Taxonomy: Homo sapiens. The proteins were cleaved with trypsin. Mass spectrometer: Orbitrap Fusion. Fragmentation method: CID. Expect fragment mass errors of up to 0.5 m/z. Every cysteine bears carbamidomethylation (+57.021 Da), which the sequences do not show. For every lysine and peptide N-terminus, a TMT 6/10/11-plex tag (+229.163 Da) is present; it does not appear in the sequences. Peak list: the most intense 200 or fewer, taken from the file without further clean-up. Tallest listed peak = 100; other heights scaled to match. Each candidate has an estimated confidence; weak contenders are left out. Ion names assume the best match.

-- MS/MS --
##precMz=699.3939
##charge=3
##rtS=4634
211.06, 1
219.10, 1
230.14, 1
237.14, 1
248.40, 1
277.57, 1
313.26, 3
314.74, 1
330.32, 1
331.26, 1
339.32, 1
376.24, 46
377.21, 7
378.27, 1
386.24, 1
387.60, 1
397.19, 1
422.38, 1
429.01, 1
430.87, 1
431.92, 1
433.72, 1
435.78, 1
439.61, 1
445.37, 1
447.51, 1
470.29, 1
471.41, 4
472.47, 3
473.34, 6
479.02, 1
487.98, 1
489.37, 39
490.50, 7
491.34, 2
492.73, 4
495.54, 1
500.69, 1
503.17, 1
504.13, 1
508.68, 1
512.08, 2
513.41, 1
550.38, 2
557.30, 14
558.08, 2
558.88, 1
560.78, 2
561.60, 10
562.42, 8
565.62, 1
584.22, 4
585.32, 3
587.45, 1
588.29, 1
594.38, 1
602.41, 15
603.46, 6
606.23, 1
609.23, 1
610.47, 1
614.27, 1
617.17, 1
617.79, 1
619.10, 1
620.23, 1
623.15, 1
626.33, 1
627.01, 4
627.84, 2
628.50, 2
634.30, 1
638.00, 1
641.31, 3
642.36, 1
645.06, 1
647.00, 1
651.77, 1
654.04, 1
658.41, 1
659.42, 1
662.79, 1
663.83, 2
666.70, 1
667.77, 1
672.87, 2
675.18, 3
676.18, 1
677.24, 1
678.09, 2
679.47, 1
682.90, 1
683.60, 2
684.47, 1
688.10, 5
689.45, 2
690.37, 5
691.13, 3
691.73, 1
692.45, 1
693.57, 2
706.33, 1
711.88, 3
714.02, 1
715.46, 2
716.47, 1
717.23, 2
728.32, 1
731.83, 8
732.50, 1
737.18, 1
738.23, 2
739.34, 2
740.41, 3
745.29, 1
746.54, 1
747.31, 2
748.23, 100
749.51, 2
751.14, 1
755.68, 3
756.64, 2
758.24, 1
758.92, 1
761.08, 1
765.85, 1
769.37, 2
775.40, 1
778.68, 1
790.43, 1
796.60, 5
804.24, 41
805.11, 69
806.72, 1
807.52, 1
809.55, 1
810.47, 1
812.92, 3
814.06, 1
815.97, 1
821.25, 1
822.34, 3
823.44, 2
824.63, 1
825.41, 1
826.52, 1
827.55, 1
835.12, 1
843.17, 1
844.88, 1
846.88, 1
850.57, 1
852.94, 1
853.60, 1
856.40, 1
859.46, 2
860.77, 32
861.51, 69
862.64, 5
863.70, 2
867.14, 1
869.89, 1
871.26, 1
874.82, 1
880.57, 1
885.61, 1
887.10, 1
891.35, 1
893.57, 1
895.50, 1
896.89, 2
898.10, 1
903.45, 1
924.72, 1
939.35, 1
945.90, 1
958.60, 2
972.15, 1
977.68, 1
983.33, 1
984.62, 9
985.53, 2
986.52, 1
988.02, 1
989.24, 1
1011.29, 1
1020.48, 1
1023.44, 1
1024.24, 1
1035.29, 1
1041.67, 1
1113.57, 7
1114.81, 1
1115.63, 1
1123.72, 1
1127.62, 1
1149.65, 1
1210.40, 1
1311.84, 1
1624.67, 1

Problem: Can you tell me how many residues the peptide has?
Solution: Length: 14 residues.

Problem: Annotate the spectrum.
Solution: 376.24 y1 +K | 489.37 y2 +L | 602.41 y3 +L | 715.46 y4 +L | 822.34 b5 | 561.60 b8++ +SNV | 748.23 b11++ +MQL | 804.24 b12++ +L | 471.41 y2-H2O | 860.77 y13++ or b13++ | 693.57 precursor-H2O+++ | 490.50 y2 13C | 603.46 y3 13C | 823.44 b5 13C

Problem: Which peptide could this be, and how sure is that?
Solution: FMQDASNVMQLLLK (prob. 99%)

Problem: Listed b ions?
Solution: b5, b8, b11 and b12.